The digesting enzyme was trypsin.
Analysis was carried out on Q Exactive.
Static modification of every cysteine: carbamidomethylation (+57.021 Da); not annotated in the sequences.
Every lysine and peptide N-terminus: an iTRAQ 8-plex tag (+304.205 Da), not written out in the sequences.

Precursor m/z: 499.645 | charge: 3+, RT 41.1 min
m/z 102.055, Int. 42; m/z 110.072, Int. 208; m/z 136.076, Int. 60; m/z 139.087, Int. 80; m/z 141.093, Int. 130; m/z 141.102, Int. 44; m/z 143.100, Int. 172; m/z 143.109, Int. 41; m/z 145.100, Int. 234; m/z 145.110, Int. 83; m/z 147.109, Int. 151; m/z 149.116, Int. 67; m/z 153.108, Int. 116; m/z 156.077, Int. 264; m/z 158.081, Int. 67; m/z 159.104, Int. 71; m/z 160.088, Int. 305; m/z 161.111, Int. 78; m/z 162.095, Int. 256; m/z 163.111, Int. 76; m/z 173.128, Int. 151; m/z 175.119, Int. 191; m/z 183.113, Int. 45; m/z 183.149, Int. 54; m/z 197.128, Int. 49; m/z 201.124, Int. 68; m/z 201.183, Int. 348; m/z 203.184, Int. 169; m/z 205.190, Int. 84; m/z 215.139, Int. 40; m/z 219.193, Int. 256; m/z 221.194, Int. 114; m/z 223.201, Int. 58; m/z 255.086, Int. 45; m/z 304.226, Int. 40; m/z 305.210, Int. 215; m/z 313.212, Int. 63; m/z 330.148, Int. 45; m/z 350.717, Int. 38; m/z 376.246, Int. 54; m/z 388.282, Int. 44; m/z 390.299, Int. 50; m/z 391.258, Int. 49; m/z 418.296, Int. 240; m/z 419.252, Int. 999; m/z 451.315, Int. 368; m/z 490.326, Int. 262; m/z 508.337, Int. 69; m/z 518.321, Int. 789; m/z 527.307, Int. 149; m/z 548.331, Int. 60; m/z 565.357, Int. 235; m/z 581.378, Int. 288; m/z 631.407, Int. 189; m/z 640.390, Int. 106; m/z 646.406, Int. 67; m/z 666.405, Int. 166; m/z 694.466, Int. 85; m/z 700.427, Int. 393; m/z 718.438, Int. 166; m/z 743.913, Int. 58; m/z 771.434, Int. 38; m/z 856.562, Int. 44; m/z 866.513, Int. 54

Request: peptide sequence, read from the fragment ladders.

With m/z 499.645 and charge 3+, the precursor has a neutral mass of 1495.913 Da.

The y ladder begins at 19.018 (water plus a proton) and is read from the C-terminus:
y1 451.315: +432.297 = K(+304.21)
y2 565.357: +114.042 = N
y3 666.405: +101.048 = T
y5 866.513: +200.108 = perhaps L/I + S, or T + V (order unknown)
Subtracting the last y ion from MH+: 630.41 = a stretch of undetermined residues

Take a proton (1.007) as the start and read the b series from the N-terminus:
b1 419.252: +418.245 = N with the terminal +304.21
b2 518.321: +99.069 = V
b3 631.407: +113.086 = L/I
b4 718.438: +87.031 = S

b 718.438 plus y 666.405 differs from the neutral mass plus two protons by 113.08 = L/I

Match: NVLSLTNK, calculated mass 1495.918 Da. Note that the steps do not separate L from I.

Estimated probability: 99%
Identified fragments: 451.315 (y1 +K), 565.357 (y2 +N), 666.405 (y3 +T), 866.513 (y5 +SL), 419.252 (b1 +N), 518.321 (b2 +V), 631.407 (b3 +L), 718.438 (b4 +S), 548.331 (y2-NH3), 700.427 (b4-H2O), 391.258 (a1), 490.326 (a2), 305.210 (whole tag)